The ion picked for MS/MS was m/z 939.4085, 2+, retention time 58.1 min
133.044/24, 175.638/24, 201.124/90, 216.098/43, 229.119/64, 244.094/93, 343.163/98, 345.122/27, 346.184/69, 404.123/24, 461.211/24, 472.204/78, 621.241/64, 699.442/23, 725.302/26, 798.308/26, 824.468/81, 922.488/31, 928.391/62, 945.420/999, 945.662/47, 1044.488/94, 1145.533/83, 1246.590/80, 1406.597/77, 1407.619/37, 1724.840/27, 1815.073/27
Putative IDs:
1) DINEC[+57.0215]TTVPDLC[+57.0215]NNGR, 99%
Modifications: carbamidomethylation on C5 and carbamidomethylation on C12
Theoretical neutral mass: 1876.8044 Da
Mass error: -1.0 ppm
Intensity explained: 81%
Bonds covered: 8 of 15
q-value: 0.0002
Observed mass: 1876.802 Da
Interpreted peaks:
mz,ion
346.184,y3 +NGR
945.420,y8
1044.488,y9 +V
1145.533,y10 +T
1246.590,y11 +T
1406.597,y12 +C[+57.0215]
229.119,b2 +DI
343.163,b3 +N
472.204,b4 +E
928.391,y8-NH3
201.124,a2
216.098,int NE-CO
244.094,int NE
404.123,int NEC[+57.0215]
133.044,imm C(cam)

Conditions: Digestion was done with trypsin. Acquisition instrument: Q Exactive HF.